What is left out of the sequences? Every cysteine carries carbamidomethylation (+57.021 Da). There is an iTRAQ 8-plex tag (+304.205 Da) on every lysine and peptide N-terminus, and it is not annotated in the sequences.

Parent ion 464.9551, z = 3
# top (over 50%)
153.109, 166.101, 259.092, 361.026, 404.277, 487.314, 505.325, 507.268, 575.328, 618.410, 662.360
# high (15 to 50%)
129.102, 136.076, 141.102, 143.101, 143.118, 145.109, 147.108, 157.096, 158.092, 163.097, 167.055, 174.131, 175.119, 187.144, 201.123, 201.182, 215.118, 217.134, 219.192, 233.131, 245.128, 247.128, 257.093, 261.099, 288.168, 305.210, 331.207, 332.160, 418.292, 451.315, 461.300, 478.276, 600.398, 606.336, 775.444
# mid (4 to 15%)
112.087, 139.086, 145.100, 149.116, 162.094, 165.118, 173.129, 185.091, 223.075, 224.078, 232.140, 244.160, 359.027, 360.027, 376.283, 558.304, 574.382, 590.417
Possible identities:
1) VTLISPFVGR [99%]
Calculated mass: 1391.8443 Da
Precursor error: -0.6 ppm
Share of listed intensity explained: 41%
Backbone bonds with an ion: 9 of 9
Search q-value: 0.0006
Protein: Transaldolase (Q8AY87)
Taxon: Ctenopharyngodon idella
Observed mass: 1391.843 Da
Peak annotations: imm(R-NH3) 112.087; y1-NH3 158.092; y1 175.119; y2 232.140; y5++ 288.168; tag ion 305.210; y3 331.207; internal SPF 332.160; a1 376.283; b1 404.277; y4 478.276; b2-H2O 487.314; b2 505.325; y5-NH3 558.304; y5 575.328; a3 590.417; b3-H2O 600.398; b3 618.410; y6 662.360; y7 775.444

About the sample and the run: Enzyme used for proteolysis: trypsin. The instrument in this experiment was Q Exactive.